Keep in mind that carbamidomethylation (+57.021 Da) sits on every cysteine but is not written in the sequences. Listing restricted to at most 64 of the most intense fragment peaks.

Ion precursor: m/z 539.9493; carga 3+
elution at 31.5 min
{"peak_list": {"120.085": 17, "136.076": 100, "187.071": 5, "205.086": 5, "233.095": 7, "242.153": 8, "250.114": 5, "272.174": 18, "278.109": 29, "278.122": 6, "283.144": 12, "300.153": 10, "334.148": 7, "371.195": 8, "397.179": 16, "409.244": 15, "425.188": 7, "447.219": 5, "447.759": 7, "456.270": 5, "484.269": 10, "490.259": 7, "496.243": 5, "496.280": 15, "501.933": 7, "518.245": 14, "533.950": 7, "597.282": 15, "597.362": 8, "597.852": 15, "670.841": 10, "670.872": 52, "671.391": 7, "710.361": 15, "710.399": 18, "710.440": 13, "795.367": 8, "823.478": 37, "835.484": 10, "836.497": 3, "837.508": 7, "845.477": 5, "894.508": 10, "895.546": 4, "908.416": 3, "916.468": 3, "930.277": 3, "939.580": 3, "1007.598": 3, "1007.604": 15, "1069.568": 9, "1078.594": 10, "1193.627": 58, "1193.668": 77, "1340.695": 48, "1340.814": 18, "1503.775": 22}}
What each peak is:
- y2 +PR, 272.174
- y6, 710.399
- y7 +L, 823.478
- y8 +A, 894.508
- y8^2, 447.759
- y9 +L, 1007.598
- y11 +GE, 1193.668
- y12^2 +F, 670.872
- y13 +Y, 1503.775
- y13^3, 501.933
- b3 +GGY, 278.109
- b4 +F, 425.188
- b8, 795.367
- parent-H2O^3, 533.950
- internal-GE, 187.071
- internal-GEL, 300.153
- internal-GELA, 371.195
- immonium Y, 136.076
Putative peptide: GGYFGELALLTSHPR (near certain)
Chemical formula: C74H112N20O21 | Matched intensity: 49% | Cleavages seen: 8 of 14 | From protein: cAMP-dependent protein kinase type II regulatory subunit (T265_12640, A0A075AJF8) | Protein positions: 309-323

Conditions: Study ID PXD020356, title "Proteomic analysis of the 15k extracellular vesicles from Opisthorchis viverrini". The biological material was derived from Opisthorchis viverrini. The study characterises the proteome of the larger extracellular vesicles (microvesicles pelleting at 15,000 g) released by the liver fluke Opisthorchis viverrini. Vesicles were split into surface-exposed peptides, luminal cargo and membrane-associated proteins, and each fraction was analysed by LC-MS/MS. Conditions of this sample: material: extracellular vesicles pelleting at 15,000 g (microvesicles); extract: EV cargo (luminal) proteins. The enzyme used for digestion was trypsin. Instrument | TripleTOF 6600.